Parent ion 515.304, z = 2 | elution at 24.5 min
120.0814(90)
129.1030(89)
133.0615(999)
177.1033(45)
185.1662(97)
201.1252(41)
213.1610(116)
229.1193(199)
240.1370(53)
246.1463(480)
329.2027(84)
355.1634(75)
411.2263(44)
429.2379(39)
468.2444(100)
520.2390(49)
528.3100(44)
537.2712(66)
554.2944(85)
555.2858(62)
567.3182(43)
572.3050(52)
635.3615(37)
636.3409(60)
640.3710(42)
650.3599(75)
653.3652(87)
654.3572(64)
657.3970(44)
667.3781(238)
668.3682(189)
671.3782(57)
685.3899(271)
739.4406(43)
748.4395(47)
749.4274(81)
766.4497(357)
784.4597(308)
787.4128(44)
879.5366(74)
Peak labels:
  133.0615 y1+
  246.1463 y2+
  572.3050 b5+
  685.3899 b6+
  784.4597 b7+
  229.1193 y2-NH3+
  528.3100 y5-NH3+
  240.1370 b2-NH3+
  355.1634 b3-NH3+
  468.2444 b4-NH3+
  554.2944 b5-H2O+
  667.3781 b6-H2O+
  668.3682 b6-NH3+
  766.4497 b7-H2O+
  879.5366 b8-H2O+
  657.3970 a6+
  185.1662 int(IV-CO)
  201.1252 int(LS)
  213.1610 int(IV)
  429.2379 int(DLSI)
Match: QKDLSIVLN
Confidence in the match: 99%
Not ruled out: none close
Chemical formula: C45H80N12O15
Calculated monoisotopic mass: 1028.5866 Da
Share of listed intensity explained: 76%
Cleavages seen: 4 of 8
Source protein: Putative ABC transport system substrate-binding protein (SAMN02745219_02680, A0A1M6JRJ3)
Precursor neutral mass: 1028.593 Da

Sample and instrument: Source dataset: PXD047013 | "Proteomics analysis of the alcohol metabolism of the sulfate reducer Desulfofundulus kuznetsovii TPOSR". Organism(s): Desulfofundulus sp. TPOSR. Enzymatic digestion was performed using trypsin. How were the spectra acquired? On Orbitrap Exploris 480, using HCD.